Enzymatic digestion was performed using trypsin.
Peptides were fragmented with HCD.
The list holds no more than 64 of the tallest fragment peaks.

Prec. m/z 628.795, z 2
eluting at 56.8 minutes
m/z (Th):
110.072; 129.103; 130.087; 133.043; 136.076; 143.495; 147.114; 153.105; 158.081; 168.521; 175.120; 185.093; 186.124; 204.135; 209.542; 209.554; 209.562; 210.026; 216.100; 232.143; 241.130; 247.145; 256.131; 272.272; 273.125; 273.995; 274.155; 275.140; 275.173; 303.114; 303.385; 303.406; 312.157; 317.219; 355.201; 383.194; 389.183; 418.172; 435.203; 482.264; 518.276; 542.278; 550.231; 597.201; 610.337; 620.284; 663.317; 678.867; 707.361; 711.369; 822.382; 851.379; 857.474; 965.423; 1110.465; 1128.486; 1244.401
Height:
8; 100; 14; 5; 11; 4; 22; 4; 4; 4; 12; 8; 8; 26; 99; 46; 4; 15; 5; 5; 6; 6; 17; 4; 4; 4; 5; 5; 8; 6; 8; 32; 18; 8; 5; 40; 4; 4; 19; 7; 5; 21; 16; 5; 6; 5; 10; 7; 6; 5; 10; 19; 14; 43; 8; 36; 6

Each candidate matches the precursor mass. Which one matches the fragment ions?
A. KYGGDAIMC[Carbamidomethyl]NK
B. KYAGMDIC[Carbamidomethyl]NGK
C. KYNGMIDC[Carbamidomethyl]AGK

Option: C; peptide: KYNGMIDC[Carbamidomethyl]AGK. Matched b and y ions stand at 5 for A, 5 for B and 11 for C.

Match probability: 0.99
Interpreted peaks:
129.10: y1-18
130.09: y1-17
133.04: immonium C(cam)
136.08: immonium Y
147.11: y1
186.12: y2-18
204.14: y2
274.16: b2-18
275.14: b2-17
275.17: y3
303.11: internal NGM
389.18: b3-17
435.20: y4
550.23: y5
620.28: prec-17^2
663.32: y6
707.36: b6
822.38: b7
851.38: y8
965.42: y9
1128.49: y10